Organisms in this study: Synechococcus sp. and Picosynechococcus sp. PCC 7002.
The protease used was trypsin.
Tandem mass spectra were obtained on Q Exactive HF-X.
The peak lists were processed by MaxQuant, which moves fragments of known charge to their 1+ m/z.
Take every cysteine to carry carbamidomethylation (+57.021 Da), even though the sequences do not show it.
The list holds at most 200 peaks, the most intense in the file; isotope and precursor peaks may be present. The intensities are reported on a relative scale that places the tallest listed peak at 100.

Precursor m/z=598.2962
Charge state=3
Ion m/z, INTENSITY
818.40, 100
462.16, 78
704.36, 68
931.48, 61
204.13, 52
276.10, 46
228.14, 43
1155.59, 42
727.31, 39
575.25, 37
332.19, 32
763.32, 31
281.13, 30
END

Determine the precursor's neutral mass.
1791.867 Da = 3 × (m/z − 1.00728).

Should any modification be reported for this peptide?
Yes. On the peptide: oxidation on M1.

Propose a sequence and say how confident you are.
M(ox)QDAITSVINSADVQGK 99%

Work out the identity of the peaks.
204.13 = y2; 228.14 = int. IN; 276.10 = b2; 332.19 = y3; 462.16 = b4; 575.25 = b5; 704.36 = y7; 763.32 = b7; 818.40 = y8; 931.48 = y9

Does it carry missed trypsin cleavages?
Count: 0.

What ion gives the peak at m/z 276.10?
m/z 276.10 is labelled b2, which refers to the first 2 residues (MQ), charge 1+.

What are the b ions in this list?
b2, b4, b5 and b7.